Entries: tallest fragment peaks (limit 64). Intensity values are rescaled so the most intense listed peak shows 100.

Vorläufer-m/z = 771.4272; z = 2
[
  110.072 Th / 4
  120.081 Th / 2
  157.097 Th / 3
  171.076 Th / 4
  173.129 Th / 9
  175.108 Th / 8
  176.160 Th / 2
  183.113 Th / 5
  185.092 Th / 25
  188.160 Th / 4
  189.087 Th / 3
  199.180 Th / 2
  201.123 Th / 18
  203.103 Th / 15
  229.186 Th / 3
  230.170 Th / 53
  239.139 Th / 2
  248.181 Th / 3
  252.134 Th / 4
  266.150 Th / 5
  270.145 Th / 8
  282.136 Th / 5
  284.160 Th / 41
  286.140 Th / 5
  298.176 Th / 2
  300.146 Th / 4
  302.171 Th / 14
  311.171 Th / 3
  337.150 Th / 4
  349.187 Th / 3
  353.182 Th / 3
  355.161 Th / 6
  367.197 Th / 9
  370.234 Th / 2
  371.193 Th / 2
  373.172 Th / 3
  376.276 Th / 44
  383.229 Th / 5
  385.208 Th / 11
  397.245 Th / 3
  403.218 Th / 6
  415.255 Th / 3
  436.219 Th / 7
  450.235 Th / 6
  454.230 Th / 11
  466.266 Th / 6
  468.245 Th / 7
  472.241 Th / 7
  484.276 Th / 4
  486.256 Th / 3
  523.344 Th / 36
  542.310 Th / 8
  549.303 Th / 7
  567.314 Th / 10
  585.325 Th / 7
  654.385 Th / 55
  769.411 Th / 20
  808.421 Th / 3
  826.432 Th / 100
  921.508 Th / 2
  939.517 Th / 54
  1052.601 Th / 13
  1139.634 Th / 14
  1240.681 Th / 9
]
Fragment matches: 826.432 -> y5+; 654.385 -> y3+; 939.517 -> y6+; 230.170 -> intact tag; 376.276 -> y1+; 284.160 -> b3-H2O+; 523.344 -> y2+; 185.092 -> b2-H2O+; 769.411 -> y4+; 201.123 -> internal TV; 203.103 -> b2+; 1139.634 -> y8+; 302.171 -> b3+; 1052.601 -> y7+; 385.208 -> b4-H2O+; 1240.681 -> y9+; 173.129 -> internal TV-CO; 175.108 -> a2+; 472.241 -> b5-H2O+; 585.325 -> b6-H2O+; 403.218 -> b4+; 183.113 -> internal TV-H2O; 286.140 -> internal IGD; 171.076 -> internal TS-H2O; 189.087 -> internal TS; 415.255 -> internal TSLI; 808.421 -> y5-H2O+; 120.081 -> imm F; 921.508 -> y6-H2O+
Interpretation: TTVTSLIGDMFK(+229.16) - almost certain, 99%
Chemical formula: C66[13C]4H117N14[15N]O21S | Calculated mass: 1540.8374 Da | Bond coverage: 10 of 11 | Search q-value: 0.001 | Neutral mass: 1540.840 Da

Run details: The sample under study is from Staphylococcus aureus. Sample details: tmt mix: ticagrelor doses and temperatures (2D thermal proteome profiling). The protease used was trypsin. Spectra were acquired on Q Exactive.